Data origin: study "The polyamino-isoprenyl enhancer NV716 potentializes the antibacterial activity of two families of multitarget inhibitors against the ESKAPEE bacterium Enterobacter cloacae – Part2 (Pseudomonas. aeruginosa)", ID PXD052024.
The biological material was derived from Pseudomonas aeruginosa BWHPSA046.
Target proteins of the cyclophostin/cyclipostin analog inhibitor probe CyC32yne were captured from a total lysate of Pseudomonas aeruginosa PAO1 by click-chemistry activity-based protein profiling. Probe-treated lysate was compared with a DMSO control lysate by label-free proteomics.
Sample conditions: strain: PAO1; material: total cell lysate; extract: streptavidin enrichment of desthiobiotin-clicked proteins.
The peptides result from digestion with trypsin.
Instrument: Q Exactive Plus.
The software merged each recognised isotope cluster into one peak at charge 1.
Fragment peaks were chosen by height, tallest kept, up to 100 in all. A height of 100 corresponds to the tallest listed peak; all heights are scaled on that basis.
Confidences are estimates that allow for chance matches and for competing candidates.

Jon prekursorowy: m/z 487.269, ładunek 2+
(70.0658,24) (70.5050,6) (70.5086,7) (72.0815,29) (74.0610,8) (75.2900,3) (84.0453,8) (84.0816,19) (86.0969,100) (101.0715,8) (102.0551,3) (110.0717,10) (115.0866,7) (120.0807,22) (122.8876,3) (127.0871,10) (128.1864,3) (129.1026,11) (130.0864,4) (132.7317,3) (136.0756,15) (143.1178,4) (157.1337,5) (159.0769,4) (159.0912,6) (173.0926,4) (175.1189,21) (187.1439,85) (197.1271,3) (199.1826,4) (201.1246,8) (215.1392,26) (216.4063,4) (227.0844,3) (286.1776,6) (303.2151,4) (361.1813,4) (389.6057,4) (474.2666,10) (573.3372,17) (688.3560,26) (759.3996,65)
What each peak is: Imm-V at 72.0815; a(1) at 74.0610; Imm-E-18 at 84.0453; Imm-L/I at 86.0969; Imm-E at 102.0551; y(1) at 175.1189; a(2) at 187.1439; b(2)-18 at 197.1271; b(2) at 215.1392; b(3) at 286.1776; y(3) at 361.1813; y(4) at 474.2666; y(5) at 573.3372; y(6) at 688.3560; y(7) at 759.3996
Assignment: TLADVIEGR [confident]
Elemental formula: C41H72N12O15; Calculated monoisotopic mass: 972.5240 Da; Cleavages seen: 6 of 8; Organism: Pseudomonas aeruginosa; Residues whose order the peaks leave open: T1-L2, E7-G8